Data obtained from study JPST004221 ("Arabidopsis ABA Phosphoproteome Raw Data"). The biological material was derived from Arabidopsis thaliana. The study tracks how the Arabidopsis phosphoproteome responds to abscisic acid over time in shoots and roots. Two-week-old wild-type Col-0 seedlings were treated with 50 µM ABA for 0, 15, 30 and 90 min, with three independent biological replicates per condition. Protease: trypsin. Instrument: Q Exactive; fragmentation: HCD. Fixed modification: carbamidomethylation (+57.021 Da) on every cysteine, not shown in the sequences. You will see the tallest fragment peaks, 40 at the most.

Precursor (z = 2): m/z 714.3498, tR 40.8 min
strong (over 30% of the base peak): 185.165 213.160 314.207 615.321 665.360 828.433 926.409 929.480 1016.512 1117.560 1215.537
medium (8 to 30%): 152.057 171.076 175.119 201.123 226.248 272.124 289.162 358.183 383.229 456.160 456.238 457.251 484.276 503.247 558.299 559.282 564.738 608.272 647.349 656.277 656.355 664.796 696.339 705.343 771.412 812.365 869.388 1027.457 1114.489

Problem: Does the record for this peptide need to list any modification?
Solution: Yes. Modification entry: phosphorylation on S12.

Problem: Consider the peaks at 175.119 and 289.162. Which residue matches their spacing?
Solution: The match is asparagine (N): gap 114.043, residue mass 114.043.

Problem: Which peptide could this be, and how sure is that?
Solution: {"LVTSTGGVGTVS[Phospho]NR": 0.99}

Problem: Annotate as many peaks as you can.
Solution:
mz,ion
175.119,y1
289.162,y2
456.160,y3
656.277,y5
812.365,y7
869.388,y8
926.409,y9
1027.457,y10
1114.489,y11
1215.537,y12
608.272,y12++
213.160,b2
314.207,b3
358.183,y3-H3PO4
457.251,y4-H3PO4
558.299,y5-H3PO4
615.321,y6-H3PO4
771.412,y8-H3PO4
828.433,y9-H3PO4
929.480,y10-H3PO4
1016.512,y11-H3PO4
1117.560,y12-H3PO4
559.282,y12-H3PO4++
383.229,b4-H2O
484.276,b5-H2O
185.165,a2
665.360,parent-H3PO4++
705.343,parent-H2O++
201.123,VT internal

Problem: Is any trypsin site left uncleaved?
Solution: It has none.

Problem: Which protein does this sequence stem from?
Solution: Casein kinase 1-like protein 9 (CKL9, Q9ZWB3), residues 417 to 430 (not unique: other genes encoding it, 3).